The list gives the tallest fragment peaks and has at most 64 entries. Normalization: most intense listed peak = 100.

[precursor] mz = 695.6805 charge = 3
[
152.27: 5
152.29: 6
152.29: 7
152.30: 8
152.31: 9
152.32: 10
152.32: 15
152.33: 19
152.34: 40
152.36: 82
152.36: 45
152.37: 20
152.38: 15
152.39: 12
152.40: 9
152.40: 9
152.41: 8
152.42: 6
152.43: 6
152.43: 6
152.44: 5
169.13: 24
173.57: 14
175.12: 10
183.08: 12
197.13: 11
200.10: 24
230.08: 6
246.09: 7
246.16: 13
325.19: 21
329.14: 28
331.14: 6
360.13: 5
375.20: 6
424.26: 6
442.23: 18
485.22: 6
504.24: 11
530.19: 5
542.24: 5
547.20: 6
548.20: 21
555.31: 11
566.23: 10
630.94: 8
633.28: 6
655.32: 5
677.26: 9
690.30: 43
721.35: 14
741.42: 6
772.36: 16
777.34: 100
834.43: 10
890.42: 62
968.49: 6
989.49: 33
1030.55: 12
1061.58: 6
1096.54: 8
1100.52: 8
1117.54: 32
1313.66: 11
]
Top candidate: AQEILGC(cam)PVQVISGEEEAR
Match probability: 0.99
PTMs: carbamidomethylation on C7
Elemental formula: C87H145N25O32S
Mass error: -0.6 ppm
Backbone bonds with an ion: 15 of 18
Precursor neutral mass: 2084.020 Da
Identified fragments: {"y1": 175.12, "y2": 246.16, "y3": 375.20, "y4": 504.24, "y5": 633.28, "y6": 690.30, "y7": 777.34, "y8": 890.42, "y9": 989.49, "y10": 1117.54, "y12": 1313.66, "b2": 200.10, "b3": 329.14, "b4": 442.23, "b5": 555.31, "b7": 772.36, "b9": 968.49, "b10": 1096.54, "y10-NH3": 1100.52, "b2-NH3": 183.08, "int. PV-CO": 169.13, "int. PV": 197.13, "int. PVQ": 325.19, "int. LGC(cam)": 331.14, "int. PVQV": 424.26, "int. C(cam)PVQ": 485.22}

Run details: Species in the dataset: Escherichia coli and Homo sapiens. Conditions of this sample: material: purified recombinant PKA catalytic subunit; genotype: PKAc W196G; method: nano-LC C18, Orbitrap Fusion, HCD DDA.